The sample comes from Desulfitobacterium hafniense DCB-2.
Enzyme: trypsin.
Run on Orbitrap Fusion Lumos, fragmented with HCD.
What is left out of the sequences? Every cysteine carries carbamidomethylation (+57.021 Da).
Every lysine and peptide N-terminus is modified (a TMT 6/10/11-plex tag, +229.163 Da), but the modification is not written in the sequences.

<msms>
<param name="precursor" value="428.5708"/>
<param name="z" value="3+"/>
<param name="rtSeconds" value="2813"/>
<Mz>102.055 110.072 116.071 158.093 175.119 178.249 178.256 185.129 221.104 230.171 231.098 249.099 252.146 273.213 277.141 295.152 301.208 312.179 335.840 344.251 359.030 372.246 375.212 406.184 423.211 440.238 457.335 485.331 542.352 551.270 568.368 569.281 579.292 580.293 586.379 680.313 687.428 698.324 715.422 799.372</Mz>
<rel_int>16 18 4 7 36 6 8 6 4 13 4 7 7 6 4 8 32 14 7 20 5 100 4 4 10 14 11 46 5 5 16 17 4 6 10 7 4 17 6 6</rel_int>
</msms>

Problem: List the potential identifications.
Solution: AALTEEQHR (prob. 99%)

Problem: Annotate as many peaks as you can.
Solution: 175.12 (y1 +R), 312.18 (y2 +H), 440.24 (y3 +Q), 569.28 (y4 +E), 698.32 (y5 +E), 799.37 (y6 +T), 301.21 (b1 +A), 372.25 (b2 +A), 485.33 (b3 +L), 586.38 (b4 +T), 715.42 (b5 +E), 158.09 (y1-17), 295.15 (y2-17), 423.21 (y3-17), 551.27 (y4-18), 680.31 (y5-18), 568.37 (b4-18), 273.21 (a1), 344.25 (a2), 457.34 (a3), 687.43 (a5), 185.13 (internal-AL), 231.10 (internal-TE), 102.06 (imm. E), 110.07 (imm. H), 230.17 (intact tag)